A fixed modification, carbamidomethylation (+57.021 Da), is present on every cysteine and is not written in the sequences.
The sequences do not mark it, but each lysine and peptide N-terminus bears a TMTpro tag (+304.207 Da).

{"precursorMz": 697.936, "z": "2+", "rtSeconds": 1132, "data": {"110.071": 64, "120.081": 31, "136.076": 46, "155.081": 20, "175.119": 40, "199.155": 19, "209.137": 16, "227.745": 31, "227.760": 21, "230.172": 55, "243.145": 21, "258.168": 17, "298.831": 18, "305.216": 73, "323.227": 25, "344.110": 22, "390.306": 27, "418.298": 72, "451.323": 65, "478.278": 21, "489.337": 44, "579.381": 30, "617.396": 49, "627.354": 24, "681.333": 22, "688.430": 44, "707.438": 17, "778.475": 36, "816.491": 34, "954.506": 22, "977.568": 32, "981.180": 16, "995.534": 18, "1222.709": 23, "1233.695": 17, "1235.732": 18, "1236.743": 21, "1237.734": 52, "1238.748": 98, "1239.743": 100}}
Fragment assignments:
| m/z | ion |
|---|---|
| 451.323 | y1 |
| 579.381 | y2 |
| 707.438 | y3 |
| 778.475 | y4 |
| 977.568 | y6 |
| 418.298 | b1 |
| 489.337 | b2 |
| 617.396 | b3 |
| 688.430 | b4 |
| 816.491 | b5 |
| 390.306 | a1 |
| 305.216 | tag ion |
Candidate: LAQAQQK
Certainty: almost certain, 99%
Calculated monoisotopic mass: 1393.8538 Da
Species: Homo sapiens
Observed mass: 1393.857 Da

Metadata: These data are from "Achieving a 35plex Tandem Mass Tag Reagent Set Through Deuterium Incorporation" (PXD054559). Taxonomy: Homo sapiens. The protein sample was treated with trypsin for digestion. Fragmentation technique: HCD.